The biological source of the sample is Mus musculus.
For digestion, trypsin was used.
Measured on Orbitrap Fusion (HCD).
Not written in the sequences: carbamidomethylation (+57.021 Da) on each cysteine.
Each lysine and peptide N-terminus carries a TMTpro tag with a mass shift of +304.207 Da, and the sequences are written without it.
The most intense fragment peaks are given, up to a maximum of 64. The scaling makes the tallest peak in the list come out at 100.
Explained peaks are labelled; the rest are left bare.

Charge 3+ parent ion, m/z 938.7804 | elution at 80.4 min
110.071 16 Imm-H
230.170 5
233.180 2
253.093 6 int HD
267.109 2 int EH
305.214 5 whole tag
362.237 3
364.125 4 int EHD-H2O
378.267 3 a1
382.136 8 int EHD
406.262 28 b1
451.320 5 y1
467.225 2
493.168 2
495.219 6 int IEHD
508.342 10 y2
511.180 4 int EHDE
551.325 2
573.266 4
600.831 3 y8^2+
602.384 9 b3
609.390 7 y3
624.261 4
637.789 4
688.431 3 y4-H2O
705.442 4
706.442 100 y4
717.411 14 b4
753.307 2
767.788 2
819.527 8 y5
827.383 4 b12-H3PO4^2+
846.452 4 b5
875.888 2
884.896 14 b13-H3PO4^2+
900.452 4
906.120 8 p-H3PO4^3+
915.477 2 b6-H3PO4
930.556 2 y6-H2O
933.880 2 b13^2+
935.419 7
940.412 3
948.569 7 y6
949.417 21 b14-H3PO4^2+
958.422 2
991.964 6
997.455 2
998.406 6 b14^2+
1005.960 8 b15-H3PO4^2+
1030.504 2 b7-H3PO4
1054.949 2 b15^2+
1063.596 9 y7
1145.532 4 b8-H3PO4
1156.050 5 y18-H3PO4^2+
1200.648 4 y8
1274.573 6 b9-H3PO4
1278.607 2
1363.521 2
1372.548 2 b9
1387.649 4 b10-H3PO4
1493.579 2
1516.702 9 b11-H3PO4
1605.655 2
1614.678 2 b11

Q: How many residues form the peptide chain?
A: 19 amino acid residues.

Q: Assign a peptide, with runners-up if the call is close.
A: TPVDES[Phospho]DDEIEHDEIPTGK
Probability: 0.99

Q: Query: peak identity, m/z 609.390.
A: The peak at m/z 609.390 comes from y3, that is, the last 3 residues (TGK), charge 1+.

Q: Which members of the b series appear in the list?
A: b1, b3, b4, b5, b9, b11, b13, b14 and b15.